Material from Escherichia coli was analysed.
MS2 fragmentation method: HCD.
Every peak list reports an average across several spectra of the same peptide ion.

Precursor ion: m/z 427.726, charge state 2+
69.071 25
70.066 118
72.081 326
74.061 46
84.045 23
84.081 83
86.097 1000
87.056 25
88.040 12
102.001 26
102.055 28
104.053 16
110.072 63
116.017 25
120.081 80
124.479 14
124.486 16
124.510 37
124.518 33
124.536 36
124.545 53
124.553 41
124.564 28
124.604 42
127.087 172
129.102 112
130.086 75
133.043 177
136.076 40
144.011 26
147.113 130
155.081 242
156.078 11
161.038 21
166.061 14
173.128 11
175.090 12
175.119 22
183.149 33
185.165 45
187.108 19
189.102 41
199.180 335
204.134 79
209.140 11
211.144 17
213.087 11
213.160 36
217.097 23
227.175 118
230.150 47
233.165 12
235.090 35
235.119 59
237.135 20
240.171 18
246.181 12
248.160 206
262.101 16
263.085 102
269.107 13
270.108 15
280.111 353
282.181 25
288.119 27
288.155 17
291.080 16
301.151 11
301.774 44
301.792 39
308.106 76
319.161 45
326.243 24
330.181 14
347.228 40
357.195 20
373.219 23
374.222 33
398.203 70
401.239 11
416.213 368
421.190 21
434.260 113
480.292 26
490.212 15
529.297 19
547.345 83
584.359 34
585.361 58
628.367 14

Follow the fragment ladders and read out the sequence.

A precursor at m/z 427.726 with charge 2+ means a neutral mass of 853.437 Da.

Reading from the C-terminal end, the y series starts at water plus a proton (19.018):
y1 147.113: +128.095 = K
y2 248.160: +101.047 = T
y3 347.228: +99.068 = V
y4 434.260: +87.032 = S
y5 547.345: +113.085 = L/I
Going from the last y ion to the whole peptide (MH+): 307.10 = a gap of unknown composition

b ions in order from the N-terminus, measured from a proton (1.007):
b(n) 308.106: +307.099 = a gap of unknown composition
b(n) 421.190: +113.084 = L/I

From these steps alone: {307.099}LSVTK. Each L may be isoleucine.

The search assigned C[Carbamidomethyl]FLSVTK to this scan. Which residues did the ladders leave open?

- C[Carbamidomethyl]F: calculated 307.099, observed 307.099
Its calculated mass is 853.437 Da, and the precursor gives 853.437.

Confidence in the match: near certain, 99%
Explained peaks: immonium L/I = 86.097; a2 = 280.111; immonium V = 72.081; y2 = 248.160; a1 = 133.043; y1 = 147.113; y4 = 434.260; y1-H2O = 129.102; y5 = 547.345; immonium K-NH3 = 84.081; immonium F = 120.081; b2 = 308.106; y1-NH3 = 130.086; y2-H2O = 230.150; immonium T = 74.061; y3 = 347.228; b3 = 421.190; internal-SV = 187.108; internal-SVT = 288.155; b4-H2O = 490.212; internal-LSVT = 401.239